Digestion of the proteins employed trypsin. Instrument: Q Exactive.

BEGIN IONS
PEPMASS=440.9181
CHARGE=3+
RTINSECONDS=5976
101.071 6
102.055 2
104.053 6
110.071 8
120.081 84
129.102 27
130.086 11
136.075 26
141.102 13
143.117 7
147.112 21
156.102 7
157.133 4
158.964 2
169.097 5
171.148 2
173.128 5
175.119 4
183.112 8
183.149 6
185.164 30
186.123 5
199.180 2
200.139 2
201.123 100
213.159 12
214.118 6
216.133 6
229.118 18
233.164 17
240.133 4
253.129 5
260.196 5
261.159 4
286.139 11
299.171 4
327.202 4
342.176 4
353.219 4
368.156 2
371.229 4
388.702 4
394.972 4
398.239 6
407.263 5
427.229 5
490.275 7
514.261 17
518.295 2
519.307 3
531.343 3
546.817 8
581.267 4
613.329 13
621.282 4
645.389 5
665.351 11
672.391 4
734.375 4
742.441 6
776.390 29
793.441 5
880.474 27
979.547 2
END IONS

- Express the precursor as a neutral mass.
  By the relation M = (m/z − 1.00728) × 3, M is 1319.732 Da.

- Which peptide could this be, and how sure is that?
  DILVSKEEFLK
Confidence: firm, 99%

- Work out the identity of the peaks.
  imm. E at 102.055; imm. F at 120.081; y1-H2O at 129.102; y1-NH3 at 130.086; y1 at 147.112; internal LV-CO at 185.164; a2 at 201.123; internal LV at 213.159; internal SK at 216.133; b2 at 229.118; internal FL-CO at 233.164; y2 at 260.196; internal FL at 261.159; y3 at 407.263; y8++ at 490.275; y4-H2O at 518.295; y9++ at 546.817; y5 at 665.351; y6 at 793.441; y7 at 880.474; y8 at 979.547

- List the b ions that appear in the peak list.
  b2.

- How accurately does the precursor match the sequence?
  The error is -0.9 ppm, given a calculated m/z of 440.9185.

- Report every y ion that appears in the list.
  y1, y2, y3, y5, y6, y7, y8 and y9.

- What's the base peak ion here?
  m/z 201.123, ion a2, the first 2 residues (DI), charge 1+, minus CO.